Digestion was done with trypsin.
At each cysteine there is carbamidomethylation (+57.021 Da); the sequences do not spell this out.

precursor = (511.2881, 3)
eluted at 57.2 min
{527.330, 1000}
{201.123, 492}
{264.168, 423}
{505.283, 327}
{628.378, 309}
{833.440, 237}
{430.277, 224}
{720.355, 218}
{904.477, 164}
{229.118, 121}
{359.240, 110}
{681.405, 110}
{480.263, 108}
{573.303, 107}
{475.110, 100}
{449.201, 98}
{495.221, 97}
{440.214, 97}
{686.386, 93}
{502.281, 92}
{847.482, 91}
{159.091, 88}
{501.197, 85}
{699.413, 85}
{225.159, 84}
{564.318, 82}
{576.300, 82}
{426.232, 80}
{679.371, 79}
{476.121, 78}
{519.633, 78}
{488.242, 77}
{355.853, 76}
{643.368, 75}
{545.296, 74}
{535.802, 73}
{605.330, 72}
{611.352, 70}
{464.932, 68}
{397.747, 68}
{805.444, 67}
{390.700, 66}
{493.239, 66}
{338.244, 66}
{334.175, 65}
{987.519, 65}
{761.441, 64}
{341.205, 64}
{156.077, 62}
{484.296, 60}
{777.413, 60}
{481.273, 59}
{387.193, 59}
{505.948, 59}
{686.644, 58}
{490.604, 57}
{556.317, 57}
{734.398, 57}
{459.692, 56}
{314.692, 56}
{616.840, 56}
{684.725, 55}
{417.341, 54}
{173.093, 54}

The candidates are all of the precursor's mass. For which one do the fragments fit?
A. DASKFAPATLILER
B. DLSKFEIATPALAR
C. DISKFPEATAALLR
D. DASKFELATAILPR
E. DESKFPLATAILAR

DLSKFEIATPALAR, labeled B.

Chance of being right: 99%
Peaks accounted for: 173.093 int(AT); 201.123 a2; 229.118 b2; 264.168 y5^2+; 314.692 y6^2+; 341.205 y7-H2O^2+; 359.240 y3; 397.747 y8-H2O^2+; 426.232 b4-H2O; 430.277 y4; 505.283 prec-H2O^3+; 527.330 y5; 535.802 y10-H2O^2+; 573.303 b5-H2O; 611.352 y6-NH3; 628.378 y6; 643.368 y12-H2O^2+; 679.371 b13^2+; 681.405 y7-H2O; 699.413 y7; 720.355 b6; 805.444 a7; 833.440 b7; 904.477 b8; 987.519 b9-H2O